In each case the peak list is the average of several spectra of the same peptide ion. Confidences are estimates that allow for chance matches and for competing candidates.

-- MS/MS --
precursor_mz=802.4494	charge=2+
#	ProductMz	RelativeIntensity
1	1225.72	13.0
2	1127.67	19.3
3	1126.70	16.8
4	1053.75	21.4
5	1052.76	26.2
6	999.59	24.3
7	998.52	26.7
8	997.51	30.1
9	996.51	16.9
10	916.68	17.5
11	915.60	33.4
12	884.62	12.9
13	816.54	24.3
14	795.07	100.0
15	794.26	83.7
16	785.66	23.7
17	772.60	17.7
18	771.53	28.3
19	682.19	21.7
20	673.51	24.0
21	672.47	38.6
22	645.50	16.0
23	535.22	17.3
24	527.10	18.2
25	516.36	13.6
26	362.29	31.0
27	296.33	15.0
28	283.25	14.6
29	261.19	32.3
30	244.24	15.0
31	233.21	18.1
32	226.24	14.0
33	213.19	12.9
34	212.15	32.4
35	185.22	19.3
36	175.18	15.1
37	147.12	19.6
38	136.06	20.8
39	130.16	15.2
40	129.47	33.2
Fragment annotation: 147.12 y1; 261.19 y2; 362.29 y3; 816.54 y7; 915.60 y8; 1052.76 y9; 527.10 y9++; 682.19 y12++; 130.16 y1-NH3; 244.24 y2-NH3; 535.22 b5-NH3; 771.53 b7-NH3; 884.62 b8-NH3; 1126.70 b10-NH3; 1225.72 b11-NH3; 672.47 b12++ or b6-NH3; 772.60 b7-NH3 isotope; 916.68 y8 isotope; 1053.75 y9 isotope
Sequence: QLPNVHVLNQVTNK
Confidence: 99%
PTMs: none
Chemical formula: C70H118N22O21
Monoisotopic mass: 1602.8842 Da
Share of listed intensity explained: 42%
Bonds covered: 7 of 13
Order not fixed by the main ion series: Q1-L2, P3-V5, L8-V11

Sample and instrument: Derived from Zea mays. Which fragmentation method? HCD. Fragments were measured at unit resolution, so match them within 0.5 m/z.